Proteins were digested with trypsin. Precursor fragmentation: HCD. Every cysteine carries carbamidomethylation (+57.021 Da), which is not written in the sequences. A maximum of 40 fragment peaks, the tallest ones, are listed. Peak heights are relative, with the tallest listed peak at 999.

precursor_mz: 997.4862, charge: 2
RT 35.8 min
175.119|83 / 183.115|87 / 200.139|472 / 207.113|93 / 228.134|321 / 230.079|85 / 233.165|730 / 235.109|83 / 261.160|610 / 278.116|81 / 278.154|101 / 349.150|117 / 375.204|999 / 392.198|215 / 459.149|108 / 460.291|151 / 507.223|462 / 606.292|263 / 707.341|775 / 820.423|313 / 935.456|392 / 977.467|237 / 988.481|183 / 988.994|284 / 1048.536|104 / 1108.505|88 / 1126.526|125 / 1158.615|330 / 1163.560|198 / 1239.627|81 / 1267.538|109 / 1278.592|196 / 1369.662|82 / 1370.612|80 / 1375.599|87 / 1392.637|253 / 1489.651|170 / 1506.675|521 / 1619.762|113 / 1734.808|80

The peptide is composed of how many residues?
Residues: 17.

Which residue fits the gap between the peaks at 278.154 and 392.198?
The separation is 114.044, consistent with asparagine (N) at residue mass 114.043.

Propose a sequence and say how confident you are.
FLNINNDDIDITVDNMK
ID confidence: very high

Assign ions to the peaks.
278.154 (y2+); 392.198 (y3+); 507.223 (y4+); 606.292 (y5+); 707.341 (y6+); 820.423 (y7+); 935.456 (y8+); 1048.536 (y9+); 1163.560 (y10+); 1278.592 (y11+); 1392.637 (y12+); 1506.675 (y13+); 1619.762 (y14+); 261.160 (b2+); 375.204 (b3+); 1375.599 (y12-NH3+); 1489.651 (y13-NH3+); 233.165 (a2+); 988.481 (parent-H2O++); 200.139 (LN-CO internal); 228.134 (LN internal); 230.079 (ND internal); 459.149 (NNDD internal)

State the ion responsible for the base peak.
m/z 375.204: b3+, the first 3 residues (FLN), charge 1+.